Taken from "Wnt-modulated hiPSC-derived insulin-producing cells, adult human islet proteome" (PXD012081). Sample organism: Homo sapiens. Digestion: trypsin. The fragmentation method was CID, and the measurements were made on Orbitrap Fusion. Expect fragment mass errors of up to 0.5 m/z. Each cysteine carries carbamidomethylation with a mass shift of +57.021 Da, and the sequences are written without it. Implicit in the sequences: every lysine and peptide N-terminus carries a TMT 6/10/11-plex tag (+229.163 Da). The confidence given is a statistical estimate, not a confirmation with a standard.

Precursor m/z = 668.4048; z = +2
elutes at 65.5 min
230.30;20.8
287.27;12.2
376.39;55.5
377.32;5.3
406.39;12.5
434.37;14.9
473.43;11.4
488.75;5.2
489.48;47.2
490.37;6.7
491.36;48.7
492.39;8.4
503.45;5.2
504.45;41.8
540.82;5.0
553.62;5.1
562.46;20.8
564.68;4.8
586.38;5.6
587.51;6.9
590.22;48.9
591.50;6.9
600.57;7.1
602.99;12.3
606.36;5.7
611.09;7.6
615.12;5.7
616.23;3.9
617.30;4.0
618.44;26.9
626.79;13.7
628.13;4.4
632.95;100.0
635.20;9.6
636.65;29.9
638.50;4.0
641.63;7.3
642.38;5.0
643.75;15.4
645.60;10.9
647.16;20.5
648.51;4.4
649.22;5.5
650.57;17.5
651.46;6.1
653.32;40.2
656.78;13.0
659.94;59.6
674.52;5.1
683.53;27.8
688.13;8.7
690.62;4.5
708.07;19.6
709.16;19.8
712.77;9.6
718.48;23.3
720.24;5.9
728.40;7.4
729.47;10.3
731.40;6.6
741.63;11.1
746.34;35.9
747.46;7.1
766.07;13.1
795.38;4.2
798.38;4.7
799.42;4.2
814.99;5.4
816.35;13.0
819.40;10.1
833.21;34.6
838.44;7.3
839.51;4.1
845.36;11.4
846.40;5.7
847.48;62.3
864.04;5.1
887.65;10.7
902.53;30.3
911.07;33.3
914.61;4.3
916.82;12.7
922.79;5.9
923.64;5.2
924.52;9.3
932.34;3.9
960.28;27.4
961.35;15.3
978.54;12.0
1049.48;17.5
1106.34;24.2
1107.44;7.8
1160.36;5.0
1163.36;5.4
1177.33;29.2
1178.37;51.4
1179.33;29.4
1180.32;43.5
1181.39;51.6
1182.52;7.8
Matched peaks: 376.39 is y1; 489.48 is y2; 618.44 is y3; 746.34 is y4; 845.36 is y5; 902.53 is y6; 1049.48 is y7; 287.27 is b1; 434.37 is b2; 491.36 is b3; 590.22 is b4; 718.48 is b5; 847.48 is b6; 728.40 is y4-H2O; 729.47 is y4-NH3; 473.43 is b3-H2O; 406.39 is a2; 377.32 is y1 13C; 490.37 is y2 13C; 492.39 is b3 13C; 747.46 is y4 13C; 846.40 is y5 13C
Peptide matches:
1. GFGVQELK: secure, 99%
Molecular formula: C56[13C]8H104N12[15N]2O16
Monoisotopic mass: 1334.7964 Da
Precursor error: -1.0 ppm
Matched intensity: 31%
Bonds covered: 7 of 7
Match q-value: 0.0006
Protein: tRNA-specific adenosine deaminase 1 (ADAT1, Q9BUB4)
Location: 358-365
Order not fixed by the main ion series: none